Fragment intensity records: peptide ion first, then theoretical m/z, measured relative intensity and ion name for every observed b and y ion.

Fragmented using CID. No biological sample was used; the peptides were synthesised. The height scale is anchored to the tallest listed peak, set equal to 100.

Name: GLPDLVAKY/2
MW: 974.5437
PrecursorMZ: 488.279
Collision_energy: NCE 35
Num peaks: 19
171.1128 3 b2
182.0812 15 y1
268.1656 1 b3
297.1865 1 y5(2+)
310.1761 4 y2
381.2133 3 y3
383.1925 5 b4
397.7422 21 b8(2+)
403.2263 100 y7(2+)
459.7684 1 y8(2+)
480.2816 7 y4
496.2766 1 b5
593.3657 1 y5
595.3450 6 b6
666.3821 5 b7
708.3926 1 y6
794.4771 27 b8
805.4454 13 y7
918.5295 1 y8

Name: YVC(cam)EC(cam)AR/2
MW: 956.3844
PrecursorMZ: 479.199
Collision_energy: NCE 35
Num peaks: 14
175.1190 1 y1
246.1561 2 y2
263.1390 26 b2
268.1183 1 y4(2+)
348.1336 27 y5(2+)
397.6678 4 y6(2+)
406.1867 6 y3
423.1697 10 b3
535.2293 15 y4
552.2123 2 b4
695.2599 100 y5
712.2429 1 b5
783.2800 2 b6
794.3284 2 y6

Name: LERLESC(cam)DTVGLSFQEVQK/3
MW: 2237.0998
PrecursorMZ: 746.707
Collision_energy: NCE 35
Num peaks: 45
243.1339 1 b2
275.1714 8 y2
316.1741 1 y5(2+)
321.1845 2 b5(2+)
374.2398 10 y3
399.2350 5 b3
433.2243 1 y7(2+)
444.7158 1 b7(2+)
489.7664 6 y8(2+)
502.2293 8 b8(2+)
503.2824 39 y4
512.3191 3 b4
518.2771 21 y9(2+)
552.7531 15 b9(2+)
567.8113 6 y10(2+)
602.2874 37 b10(2+)
618.3351 9 y11(2+)
631.3409 72 y5
641.3617 12 b5
675.8486 6 y12(2+)
687.3401 95 b12(2+)
728.3937 36 b6
730.8561 84 b13(2+)
755.8640 3 y13(2+)
778.4094 67 y6
799.3799 8 y14(2+)
804.3903 14 b14(2+)
865.4414 100 y7
868.4196 41 b15(2+)
888.4244 5 b7
920.4433 2 y16(2+)
932.9409 16 b16(2+)
978.5255 18 y8
998.4938 7 y17(2+)
1003.4513 10 b8
1035.5470 71 y9
1063.0151 2 y18(2+)
1104.4990 9 b9
1134.6154 5 y10
1203.5674 18 b10
1235.6631 1 y11
1260.5889 8 b11
1373.6730 4 b12
1510.7206 1 y13
1607.7734 1 b14

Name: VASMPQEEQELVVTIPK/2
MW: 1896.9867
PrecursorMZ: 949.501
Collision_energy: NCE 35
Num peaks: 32
357.2496 8 y3
389.1853 4 b4
458.2973 19 y4
486.2381 1 b5
513.8134 1 y9(2+)
557.3657 33 y5
578.3346 1 y10(2+)
614.2966 2 b6
642.8559 1 y11(2+)
656.4341 13 y6
706.8852 2 y12(2+)
743.3392 3 b7
769.5182 9 y7
872.3818 4 b8
898.5608 10 y8
899.9664 6 y16(2+)
1000.4404 3 b9
1026.6194 16 y9
1129.4830 5 b10
1155.6620 23 y10
1242.5671 9 b11
1284.7046 19 y11
1341.6355 15 b12
1412.7632 6 y12
1440.7039 11 b13
1509.8159 100 y13
1541.7516 4 b14
1640.8564 1 y14
1654.8357 7 b15
1727.8884 2 y15
1751.8884 1 b16
1798.9255 1 y16

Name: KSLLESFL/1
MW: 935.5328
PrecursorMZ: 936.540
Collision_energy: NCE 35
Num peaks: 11
279.1703 1 y2
329.2183 1 b3
366.2024 8 y3
442.3024 6 b4
495.2449 2 y4
571.3450 21 b5
608.3290 3 y5
658.3770 16 b6
721.4131 2 y6
805.4454 100 b7
808.4451 3 y7

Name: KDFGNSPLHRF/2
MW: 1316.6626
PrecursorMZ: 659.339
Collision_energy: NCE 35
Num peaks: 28
244.1292 9 b2
281.6346 1 b5(2+)
322.1874 24 y2
325.1506 1 b6(2+)
335.1952 1 y5(2+)
378.7112 1 y6(2+)
391.1976 7 b3
430.2191 2 b8(2+)
448.2191 3 b4
459.2463 24 y3
464.2434 12 y8(2+)
498.7485 5 b9(2+)
537.7776 57 y9(2+)
562.2620 11 b5
572.3303 8 y4
576.7991 100 b10(2+)
595.2911 58 y10(2+)
649.2940 16 b6
669.3831 61 y5
746.3468 2 b7
756.4152 34 y6
859.4308 11 b8
870.4581 16 y7
927.4796 34 y8
996.4897 19 b9
1074.5480 53 y9
1152.5908 2 b10
1189.5748 33 y10